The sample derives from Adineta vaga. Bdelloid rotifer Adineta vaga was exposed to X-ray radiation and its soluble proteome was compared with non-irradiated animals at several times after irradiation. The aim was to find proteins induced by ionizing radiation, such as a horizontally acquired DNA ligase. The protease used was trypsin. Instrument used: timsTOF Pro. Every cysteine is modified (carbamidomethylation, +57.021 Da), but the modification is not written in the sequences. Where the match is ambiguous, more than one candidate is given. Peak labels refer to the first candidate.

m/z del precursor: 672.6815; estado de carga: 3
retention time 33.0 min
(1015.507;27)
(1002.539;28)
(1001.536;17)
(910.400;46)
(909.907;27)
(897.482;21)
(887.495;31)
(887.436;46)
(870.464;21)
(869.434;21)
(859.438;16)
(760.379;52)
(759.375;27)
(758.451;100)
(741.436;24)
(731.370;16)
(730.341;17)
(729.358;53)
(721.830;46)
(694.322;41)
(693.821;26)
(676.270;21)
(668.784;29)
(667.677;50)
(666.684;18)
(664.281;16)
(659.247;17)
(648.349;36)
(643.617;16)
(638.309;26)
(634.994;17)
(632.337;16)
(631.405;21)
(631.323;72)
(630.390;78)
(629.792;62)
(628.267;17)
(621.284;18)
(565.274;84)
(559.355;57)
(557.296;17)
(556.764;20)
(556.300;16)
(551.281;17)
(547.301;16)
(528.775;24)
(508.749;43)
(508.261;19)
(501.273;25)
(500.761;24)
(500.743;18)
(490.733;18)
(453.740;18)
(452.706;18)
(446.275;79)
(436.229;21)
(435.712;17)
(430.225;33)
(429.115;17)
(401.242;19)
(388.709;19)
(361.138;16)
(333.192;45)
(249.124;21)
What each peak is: 333.192 -> y3+; 446.275 -> y4+; 559.355 -> y5+; 630.390 -> y6+; 758.451 -> y7+; 887.495 -> y8+; 1001.536 -> y9+; 501.273 -> y9++; 631.323 -> b5+; 759.375 -> b6+; 887.436 -> b7+; 1015.507 -> b8+; 508.261 -> b8++; 565.274 -> b9++; 629.792 -> b10++; 693.821 -> b11++; 741.436 -> y7-NH3+; 870.464 -> y8-NH3+; 556.300 -> y10-H2O++; 869.434 -> b7-H2O+; 435.712 -> b7-NH3++; 556.764 -> b9-NH3++; 621.284 -> b10-NH3++; 859.438 -> a7+; 666.684 -> precursor-H2O+++; 249.124 -> internal FT; 694.322 -> b11++ isotope
Proposed peptide: RPFTEQQQNEQALIASR, probability 0.99
Modifications: none | Formula: C85H138N28O29 | Calculated monoisotopic mass: 2015.0185 Da | Explained intensity: 53% | Backbone bonds with an ion: 10 of 16 | Neutral mass: 2015.023 Da